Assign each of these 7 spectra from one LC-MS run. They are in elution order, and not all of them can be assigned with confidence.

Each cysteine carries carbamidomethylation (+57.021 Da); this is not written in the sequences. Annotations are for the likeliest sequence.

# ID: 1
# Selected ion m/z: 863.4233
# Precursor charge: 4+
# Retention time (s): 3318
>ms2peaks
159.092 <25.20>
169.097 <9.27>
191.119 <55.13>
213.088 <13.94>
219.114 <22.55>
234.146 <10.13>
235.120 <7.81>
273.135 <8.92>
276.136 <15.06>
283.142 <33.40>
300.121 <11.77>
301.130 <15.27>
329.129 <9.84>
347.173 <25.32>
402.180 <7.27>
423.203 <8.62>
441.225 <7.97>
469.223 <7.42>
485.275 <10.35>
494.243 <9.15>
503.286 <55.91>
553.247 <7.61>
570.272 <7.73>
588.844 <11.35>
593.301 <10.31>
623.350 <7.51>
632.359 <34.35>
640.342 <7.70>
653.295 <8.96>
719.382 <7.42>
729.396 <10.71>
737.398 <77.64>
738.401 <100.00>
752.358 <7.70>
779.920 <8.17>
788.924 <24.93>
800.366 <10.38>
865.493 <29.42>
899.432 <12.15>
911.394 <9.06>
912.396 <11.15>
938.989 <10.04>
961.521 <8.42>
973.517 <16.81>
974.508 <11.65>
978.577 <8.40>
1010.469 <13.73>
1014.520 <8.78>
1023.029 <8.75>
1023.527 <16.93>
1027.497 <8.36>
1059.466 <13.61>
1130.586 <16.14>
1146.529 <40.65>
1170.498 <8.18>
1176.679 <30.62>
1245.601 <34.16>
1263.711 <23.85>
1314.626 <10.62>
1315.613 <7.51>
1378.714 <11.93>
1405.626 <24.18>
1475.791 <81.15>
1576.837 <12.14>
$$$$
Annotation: y(2) at 234.146, y(5) at 503.286, y(6) at 640.342, y(7) at 737.398, y(8) at 865.493, y(9) at 978.577, y(11) at 1176.679, y(11) 2+ at 588.844, y(12) at 1263.711, y(12) 2+ at 632.359, y(14) at 1475.791, y(14) 2+ at 738.401, y(15) at 1576.837, y(15) 2+ at 788.924, y(17) 2+ at 938.989, y(18) 2+ at 974.508, y(19) 2+ at 1023.029, b(2) at 219.114, b(3) at 347.173, b(4) at 494.243, b(10) at 1146.529, b(11) at 1245.601, b(12) at 1405.626, y(5)-H2O at 485.275, y(7)-H2O at 719.382, y(12)-H2O 2+ at 623.350, y(14)-H2O 2+ at 729.396, y(15)-H2O 2+ at 779.920, y(19)-NH3 2+ at 1014.520, a(2) at 191.119, internal PA at 169.097, internal PD at 213.088, internal PH at 235.120, internal NW-CO at 273.135, internal FQ at 276.136, internal PAN at 283.142, internal PDS at 300.121, internal NW at 301.130, internal CPA at 329.129, internal NWT at 402.180, internal FQF at 423.203, internal PANW at 469.223, internal PANWT at 570.272, W immonium at 159.092, y(19) 2+ isotope at 1023.527
Peptide candidates:
#1 AFQFVETHGEVCPANWTPDSPTIKPHPTASK as its M+1 isotope (99%)

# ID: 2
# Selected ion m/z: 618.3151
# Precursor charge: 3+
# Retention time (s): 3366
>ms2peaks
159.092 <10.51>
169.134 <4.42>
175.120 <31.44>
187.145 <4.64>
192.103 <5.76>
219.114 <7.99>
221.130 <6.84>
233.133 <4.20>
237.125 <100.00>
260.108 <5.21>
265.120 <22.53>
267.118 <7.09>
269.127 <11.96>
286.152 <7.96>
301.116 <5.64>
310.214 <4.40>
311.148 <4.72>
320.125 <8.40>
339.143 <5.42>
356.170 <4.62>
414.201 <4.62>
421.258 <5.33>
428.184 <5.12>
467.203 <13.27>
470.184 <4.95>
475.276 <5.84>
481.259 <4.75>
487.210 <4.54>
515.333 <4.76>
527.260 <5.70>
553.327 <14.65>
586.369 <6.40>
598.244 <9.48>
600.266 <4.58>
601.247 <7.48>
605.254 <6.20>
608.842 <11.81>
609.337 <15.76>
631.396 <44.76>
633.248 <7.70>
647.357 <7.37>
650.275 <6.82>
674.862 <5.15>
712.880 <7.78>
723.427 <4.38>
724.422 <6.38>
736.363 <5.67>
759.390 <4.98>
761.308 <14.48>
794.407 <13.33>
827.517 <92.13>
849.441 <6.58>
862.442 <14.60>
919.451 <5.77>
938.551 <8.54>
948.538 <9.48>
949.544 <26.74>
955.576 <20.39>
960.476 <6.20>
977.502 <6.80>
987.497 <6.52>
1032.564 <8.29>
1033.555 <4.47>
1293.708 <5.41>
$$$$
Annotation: y(1) at 175.120, y(3) at 421.258, y(5) at 631.396, y(7) at 827.517, y(8) at 955.576, y(12) at 1293.708, y(12) 2+ at 647.357, y(13) 2+ at 712.880, y(14) 2+ at 794.407, b(2) at 265.120, b(3) at 428.184, y(8)-NH3 at 938.551, a(2) at 237.125, internal VPI at 310.214, internal SGGH at 339.143
Peptide candidates:
#1 TYYMSGGHQPVPIVFR as its M+1 isotope (99%)

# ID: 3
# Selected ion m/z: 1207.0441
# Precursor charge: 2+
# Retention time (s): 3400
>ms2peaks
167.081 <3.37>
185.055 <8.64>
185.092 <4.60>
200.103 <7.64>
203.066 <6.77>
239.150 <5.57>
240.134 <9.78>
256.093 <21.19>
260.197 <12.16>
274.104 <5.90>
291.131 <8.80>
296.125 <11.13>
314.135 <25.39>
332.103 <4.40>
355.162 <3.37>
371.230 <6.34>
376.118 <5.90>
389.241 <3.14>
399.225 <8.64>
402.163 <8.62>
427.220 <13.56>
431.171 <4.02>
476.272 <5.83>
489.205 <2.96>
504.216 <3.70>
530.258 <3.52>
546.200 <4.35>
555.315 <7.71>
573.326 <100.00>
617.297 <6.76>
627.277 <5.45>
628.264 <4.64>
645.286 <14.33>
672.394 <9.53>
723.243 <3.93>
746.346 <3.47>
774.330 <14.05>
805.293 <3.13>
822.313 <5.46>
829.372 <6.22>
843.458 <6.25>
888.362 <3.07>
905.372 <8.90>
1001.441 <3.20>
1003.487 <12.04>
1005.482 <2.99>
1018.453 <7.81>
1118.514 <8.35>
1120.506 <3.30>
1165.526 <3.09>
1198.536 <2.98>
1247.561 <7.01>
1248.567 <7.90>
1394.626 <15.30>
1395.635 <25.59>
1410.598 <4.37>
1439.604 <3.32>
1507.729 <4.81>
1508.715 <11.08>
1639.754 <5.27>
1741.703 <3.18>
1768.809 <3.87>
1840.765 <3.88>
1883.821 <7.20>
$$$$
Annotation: y(2) at 260.197, y(3) at 389.241, y(4) at 476.272, y(5) at 573.326, y(6) at 672.394, y(8) at 843.458, y(9) at 1003.487, y(10) at 1118.514, y(11) at 1247.561, y(12) at 1394.626, b(2) at 203.066, b(3) at 274.104, b(4) at 402.163, b(5) at 530.258, b(6) at 645.286, b(7) at 774.330, b(8) at 905.372, b(9) at 1018.453, b(10) at 1165.526, y(3)-H2O at 371.230, y(5)-H2O at 555.315, b(2)-H2O at 185.055, b(3)-H2O at 256.093, b(6)-H2O at 627.277, b(6)-NH3 at 628.264, internal PS-H2O at 167.081, internal PS at 185.092, internal AQ at 200.103, internal PSE-H2O at 296.125, internal PSE at 314.135, internal CGN at 332.103, internal DEM at 376.118, internal PSEI at 427.220, internal CGNV at 431.171, internal DEMI at 489.205, internal KDEM at 504.216, y(11) isotope at 1248.567, y(12) isotope at 1395.635
Peptide candidates:
#1 DSAQKDEMIFEDCGNVPSEIK as its M+1 isotope (99%)

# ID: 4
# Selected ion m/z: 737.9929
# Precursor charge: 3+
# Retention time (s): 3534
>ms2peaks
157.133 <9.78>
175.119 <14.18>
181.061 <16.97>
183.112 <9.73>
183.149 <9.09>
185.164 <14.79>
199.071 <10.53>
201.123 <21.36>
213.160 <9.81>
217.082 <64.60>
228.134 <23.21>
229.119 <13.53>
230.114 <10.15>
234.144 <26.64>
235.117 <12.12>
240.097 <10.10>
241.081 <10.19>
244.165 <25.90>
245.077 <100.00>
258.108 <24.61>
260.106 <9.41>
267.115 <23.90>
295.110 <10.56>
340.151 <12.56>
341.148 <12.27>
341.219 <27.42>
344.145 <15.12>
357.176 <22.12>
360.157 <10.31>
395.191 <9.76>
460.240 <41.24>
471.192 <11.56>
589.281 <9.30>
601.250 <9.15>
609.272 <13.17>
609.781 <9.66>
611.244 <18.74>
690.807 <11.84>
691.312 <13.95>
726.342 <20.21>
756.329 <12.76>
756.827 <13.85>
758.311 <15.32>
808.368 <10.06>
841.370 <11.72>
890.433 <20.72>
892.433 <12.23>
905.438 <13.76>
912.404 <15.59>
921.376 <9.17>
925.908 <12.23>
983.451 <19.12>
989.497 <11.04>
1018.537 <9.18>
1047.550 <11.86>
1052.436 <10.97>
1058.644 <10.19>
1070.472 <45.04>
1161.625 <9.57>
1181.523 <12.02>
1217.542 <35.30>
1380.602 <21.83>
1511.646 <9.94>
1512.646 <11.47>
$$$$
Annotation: y(2) at 234.144, y(4) at 460.240, y(5) at 589.281, y(6) at 726.342, y(7) at 841.370, y(8) at 912.404, y(9) at 983.451, y(10) at 1070.472, y(11) at 1217.542, y(11) 2+ at 609.272, y(12) at 1380.602, y(12) 2+ at 690.807, y(13) at 1511.646, y(13) 2+ at 756.329, b(2) at 245.077, b(3) at 344.145, b(5) at 601.250, a(2) at 217.082, internal EV-CO at 201.123, internal VQ at 228.134, internal EV at 229.119, internal SAA at 230.114, internal QE-H2O at 240.097, internal QE at 258.108, internal MY-CO at 267.115, internal MY at 295.110, internal EVQ at 357.176, internal EVM at 360.157, y(12) 2+ isotope at 691.312, y(13) 2+ isotope at 756.827, y(13) isotope at 1512.646
Peptide candidates:
#1 DEVQEVMYFSAADHEPESK as its M+1 isotope (99%)

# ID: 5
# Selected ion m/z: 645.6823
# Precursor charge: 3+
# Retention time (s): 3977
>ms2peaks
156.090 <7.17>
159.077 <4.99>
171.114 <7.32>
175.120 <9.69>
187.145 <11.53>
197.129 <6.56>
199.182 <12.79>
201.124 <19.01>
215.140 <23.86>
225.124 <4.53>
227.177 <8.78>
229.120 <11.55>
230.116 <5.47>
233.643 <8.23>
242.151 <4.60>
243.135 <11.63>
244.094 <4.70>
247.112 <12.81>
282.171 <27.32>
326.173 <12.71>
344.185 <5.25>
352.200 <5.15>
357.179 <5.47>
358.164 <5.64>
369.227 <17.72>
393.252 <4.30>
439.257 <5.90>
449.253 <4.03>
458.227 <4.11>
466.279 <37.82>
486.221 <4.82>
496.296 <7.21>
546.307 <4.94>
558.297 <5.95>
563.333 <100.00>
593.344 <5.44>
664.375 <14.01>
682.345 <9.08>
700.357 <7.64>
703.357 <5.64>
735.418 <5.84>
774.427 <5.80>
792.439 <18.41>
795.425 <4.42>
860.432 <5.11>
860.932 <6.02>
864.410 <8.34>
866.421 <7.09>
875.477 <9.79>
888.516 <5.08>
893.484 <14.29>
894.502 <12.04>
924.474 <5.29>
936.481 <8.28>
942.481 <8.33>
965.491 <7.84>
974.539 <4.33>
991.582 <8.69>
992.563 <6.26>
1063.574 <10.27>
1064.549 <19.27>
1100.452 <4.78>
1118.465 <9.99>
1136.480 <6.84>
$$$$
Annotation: y(1) at 175.120, y(3) at 369.227, y(4) at 466.279, y(4) 2+ at 233.643, y(5) at 563.333, y(5) 2+ at 282.171, y(6) at 664.375, y(7) at 735.418, y(8) at 792.439, y(9) at 893.484, y(10) at 992.563, b(2) at 243.135, b(3) at 344.185, b(6) at 700.357, b(8) at 942.481, y(3)-NH3 at 352.200, y(4)-NH3 at 449.253, y(5)-NH3 at 546.307, y(8)-H2O at 774.427, y(9)-H2O at 875.477, y(10)-H2O at 974.539, b(2)-H2O at 225.124, b(3)-H2O at 326.173, b(4)-H2O at 439.257, b(6)-H2O at 682.345, b(7)-H2O at 795.425, b(8)-H2O at 924.474, a(2) at 215.140, internal TG at 159.077, internal VT at 201.124, internal DL at 229.120, internal TGA at 230.116, internal LQ at 242.151, internal QD at 244.094, internal LQD at 357.179, internal DLE at 358.164, internal TLQD at 458.227, internal QDLE at 486.221
Peptide candidates:
#1 ELTLQDLEVTGATPPPPR as its M+1 isotope (99%)

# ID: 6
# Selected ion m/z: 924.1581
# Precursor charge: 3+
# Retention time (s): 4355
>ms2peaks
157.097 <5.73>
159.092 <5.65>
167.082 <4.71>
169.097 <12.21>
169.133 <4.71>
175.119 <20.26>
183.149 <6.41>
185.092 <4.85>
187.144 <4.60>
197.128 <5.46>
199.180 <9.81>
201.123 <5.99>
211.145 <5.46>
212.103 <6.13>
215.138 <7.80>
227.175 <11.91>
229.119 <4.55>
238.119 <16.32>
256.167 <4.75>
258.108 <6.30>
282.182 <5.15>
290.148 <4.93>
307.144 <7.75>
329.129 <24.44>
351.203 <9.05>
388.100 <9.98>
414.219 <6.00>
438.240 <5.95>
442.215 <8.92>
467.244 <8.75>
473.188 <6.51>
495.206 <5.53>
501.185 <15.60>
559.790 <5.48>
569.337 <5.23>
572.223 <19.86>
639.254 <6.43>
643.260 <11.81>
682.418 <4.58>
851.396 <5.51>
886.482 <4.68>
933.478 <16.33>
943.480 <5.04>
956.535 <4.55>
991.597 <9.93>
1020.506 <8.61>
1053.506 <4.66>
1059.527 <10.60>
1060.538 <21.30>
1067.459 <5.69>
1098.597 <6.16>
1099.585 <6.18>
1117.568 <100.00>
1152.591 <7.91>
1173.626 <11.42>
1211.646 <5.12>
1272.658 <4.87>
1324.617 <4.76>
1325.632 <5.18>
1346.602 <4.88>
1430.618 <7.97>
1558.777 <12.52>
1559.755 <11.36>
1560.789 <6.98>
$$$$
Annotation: y(1) at 175.119, y(2) at 290.148, y(8) at 933.478, y(8) 2+ at 467.244, y(9) at 1020.506, y(10) at 1117.568, y(14) at 1558.777, b(2) at 201.123, b(6) at 569.337, b(7) at 682.418, b(11) at 1098.597, b(5)-H2O at 438.240, internal PAI at 282.182, internal PAC at 329.129, internal IPAC at 442.215
Peptide candidates:
#1 LSSPAIITSEVIPACLPSPNYVVADR as its M+1 isotope (90%)

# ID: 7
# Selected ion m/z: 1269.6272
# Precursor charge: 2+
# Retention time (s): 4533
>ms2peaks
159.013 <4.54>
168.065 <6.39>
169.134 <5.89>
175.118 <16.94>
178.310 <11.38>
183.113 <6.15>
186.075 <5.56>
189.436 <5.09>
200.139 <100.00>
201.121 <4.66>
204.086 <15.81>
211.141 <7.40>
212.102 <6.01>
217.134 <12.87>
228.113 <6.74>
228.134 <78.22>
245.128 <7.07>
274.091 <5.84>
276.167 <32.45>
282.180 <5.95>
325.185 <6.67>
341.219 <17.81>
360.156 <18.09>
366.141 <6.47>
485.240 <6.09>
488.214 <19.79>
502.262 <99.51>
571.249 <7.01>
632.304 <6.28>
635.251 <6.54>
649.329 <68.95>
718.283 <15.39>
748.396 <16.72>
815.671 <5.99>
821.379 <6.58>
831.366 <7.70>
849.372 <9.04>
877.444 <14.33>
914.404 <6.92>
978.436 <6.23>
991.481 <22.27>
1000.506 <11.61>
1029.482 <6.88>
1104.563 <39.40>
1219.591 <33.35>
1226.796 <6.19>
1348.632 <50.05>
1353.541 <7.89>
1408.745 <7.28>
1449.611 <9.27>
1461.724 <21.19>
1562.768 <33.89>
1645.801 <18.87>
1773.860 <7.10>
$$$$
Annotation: y(1) at 175.118, y(2) at 276.167, y(4) at 502.262, y(5) at 649.329, y(6) at 748.396, y(7) at 877.444, y(8) at 991.481, y(9) at 1104.563, y(10) at 1219.591, y(11) at 1348.632, y(12) at 1461.724, y(13) at 1562.768, b(2) at 228.134, b(3) at 341.219, y(4)-NH3 at 485.240, y(5)-NH3 at 632.304, y(14)-CH4SO at 1645.801, y(15)-CH4SO at 1773.860, a(2) at 200.139, internal PF-CO at 217.134, internal PF at 245.128, internal PFD at 360.156, internal PFDQ at 488.214, internal PFDQM[Oxidation] at 635.251
Peptide candidates:
#1 NIIPFDQM[Oxidation]TIEDLNEVFPETR as its M+1 isotope (80%)
#2 NIIP[Oxidation]FDQMTIEDLNEVFPETR as its M+1 isotope (15%)
The peaks do not settle the modification site.

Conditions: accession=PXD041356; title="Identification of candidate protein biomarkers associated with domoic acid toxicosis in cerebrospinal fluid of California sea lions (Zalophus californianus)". Organism of origin: Zalophus californianus. Protease for the digest: trypsin. Data acquired on Orbitrap Fusion Lumos.